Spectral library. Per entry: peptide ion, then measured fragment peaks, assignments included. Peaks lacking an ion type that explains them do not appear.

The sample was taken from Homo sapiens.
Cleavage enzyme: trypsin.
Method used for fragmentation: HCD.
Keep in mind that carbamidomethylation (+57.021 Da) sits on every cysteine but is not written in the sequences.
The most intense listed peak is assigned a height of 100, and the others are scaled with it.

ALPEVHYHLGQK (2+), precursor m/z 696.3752
101.071 12 (Q immonium)
110.072 9 (H immonium)
129.102 15 (y1-H2O)
130.086 7 (y1-NH3)
147.113 13 (y1)
157.134 49 (a2)
185.128 12 (b2)
199.108 15 (PE-CO internal)
227.103 47 (PE internal)
258.145 4 (y2-NH3)
326.173 14 (PEV internal)
332.193 18 (y3)
441.732 8 (y7²⁺)
445.278 13 (y4)
463.231 11 (PEVH internal)
491.267 15 (y8²⁺)
555.786 8 (y9²⁺)
582.337 21 (y5)
595.307 8 (y10-H2O²⁺)
595.799 7 (y10-NH3²⁺)
604.314 100 (y10²⁺)
626.293 6 (PEVHY internal)
745.400 22 (y6)
763.349 11 (PEVHYH internal)
882.457 30 (y7)
981.528 14 (y8)
1110.576 9 (y9)
1207.622 34 (y10)
Confidence: near certain, 99%